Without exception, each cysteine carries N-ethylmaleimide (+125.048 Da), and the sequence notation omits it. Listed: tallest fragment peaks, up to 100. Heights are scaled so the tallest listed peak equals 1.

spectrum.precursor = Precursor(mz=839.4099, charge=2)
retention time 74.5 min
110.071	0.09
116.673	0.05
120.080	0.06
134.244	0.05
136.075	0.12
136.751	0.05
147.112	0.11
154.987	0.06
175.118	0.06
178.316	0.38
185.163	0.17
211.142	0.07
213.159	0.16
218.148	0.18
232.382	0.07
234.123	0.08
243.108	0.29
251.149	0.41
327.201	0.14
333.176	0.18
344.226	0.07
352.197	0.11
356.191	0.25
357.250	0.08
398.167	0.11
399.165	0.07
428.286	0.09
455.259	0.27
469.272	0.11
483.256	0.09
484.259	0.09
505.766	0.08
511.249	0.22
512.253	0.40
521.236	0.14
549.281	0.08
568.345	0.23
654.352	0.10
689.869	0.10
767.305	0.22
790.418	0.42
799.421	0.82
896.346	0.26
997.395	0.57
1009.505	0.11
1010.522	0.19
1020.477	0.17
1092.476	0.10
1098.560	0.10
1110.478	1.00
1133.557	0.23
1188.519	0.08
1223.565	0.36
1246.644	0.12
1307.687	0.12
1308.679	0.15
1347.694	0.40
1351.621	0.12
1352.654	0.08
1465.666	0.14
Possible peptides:
- VLNQILTEMDGMN[Deamidated]AK - 99%
Mods: deamidation on N13
Calculated mass: 1676.8113 Da
Precursor error: -3.6 ppm
Intensity explained: 42%
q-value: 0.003
Observed mass: 1676.805 Da
Peak annotations: 147.112 y(1) | 218.148 y(2) | 333.176 y(3) | 521.236 y(5) | 767.305 y(7) | 896.346 y(8) | 997.395 y(9) | 1110.478 y(10) | 1223.565 y(11) | 1351.621 y(12) | 1465.666 y(13) | 213.159 b(2) | 327.201 b(3) | 455.259 b(4) | 568.345 b(5) | 1092.476 y(10)-H2O | 185.163 a(2) | 356.191 internal LNQ | 469.272 internal LNQI

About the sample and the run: The study covers Yarrowia lipolytica and Rhodotorula toruloides. Sample details: strain: IFO0880; material: cells; method: label-free data-dependent acquisition, Orbitrap Fusion Lumos. Protein digestion was performed with trypsin. The experiment used HCD for fragmentation.